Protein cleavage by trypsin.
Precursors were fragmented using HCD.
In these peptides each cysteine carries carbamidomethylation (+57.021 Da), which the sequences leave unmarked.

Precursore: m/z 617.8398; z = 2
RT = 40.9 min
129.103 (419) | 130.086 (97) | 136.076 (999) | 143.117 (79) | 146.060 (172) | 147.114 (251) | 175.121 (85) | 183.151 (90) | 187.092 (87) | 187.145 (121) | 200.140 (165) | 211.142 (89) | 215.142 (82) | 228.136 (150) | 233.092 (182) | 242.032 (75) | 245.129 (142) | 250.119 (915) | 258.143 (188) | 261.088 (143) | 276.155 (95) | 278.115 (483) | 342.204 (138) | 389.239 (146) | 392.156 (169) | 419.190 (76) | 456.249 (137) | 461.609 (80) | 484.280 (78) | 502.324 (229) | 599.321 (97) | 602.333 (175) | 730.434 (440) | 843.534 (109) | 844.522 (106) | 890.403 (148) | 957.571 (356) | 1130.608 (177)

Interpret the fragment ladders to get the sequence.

Precursor (2+) at m/z 617.8398: neutral mass 1233.665 Da.

Reading the y ions from the C-terminus, with water plus a proton (19.018) as the start:
y1 147.114: +128.096 = K
y2 276.155: +129.041 = E
y3 389.239: +113.084 = L/I
y4 502.324: +113.085 = L/I
y6 730.434: +228.110 = a gap that could be D + L/I, or E + V, or M + P
y7 843.534: +113.100 = L/I
y8 957.571: +114.037 = N
Last y -> MH+ (whole peptide): 277.10 = a gap that could be N + Y

b series | from N-terminus | start H+ (1.007):
b2 278.115: +277.108 = a gap that could be N + Y
b3 392.156: +114.041 = N

So far the sequence reads <gap 277.108>NL<gap 228.110>LLEK, with masses in place of the unread parts. L is written for L/I.

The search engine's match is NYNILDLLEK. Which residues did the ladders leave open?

The gap of 277.108 is NY, calculated 277.106.
The gap of 228.110 is LD, calculated 228.111.
Whole peptide: calculated 1233.661 Da, measured 1233.665.

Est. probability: 0.99
Matched peaks: y(1)-H2O at 129.103, y(1)-NH3 at 130.086, imm Y at 136.076, y(1) at 147.114, int(NI-CO) at 200.140, int(NI) at 228.136, a(2) at 250.119, y(2)-H2O at 258.143, b(2)-NH3 at 261.088, y(2) at 276.155, b(2) at 278.115, int(ILD) at 342.204, y(3) at 389.239, b(3) at 392.156, int(NILD) at 456.249, y(4) at 502.324, y(6) at 730.434, y(7) at 843.534, y(8) at 957.571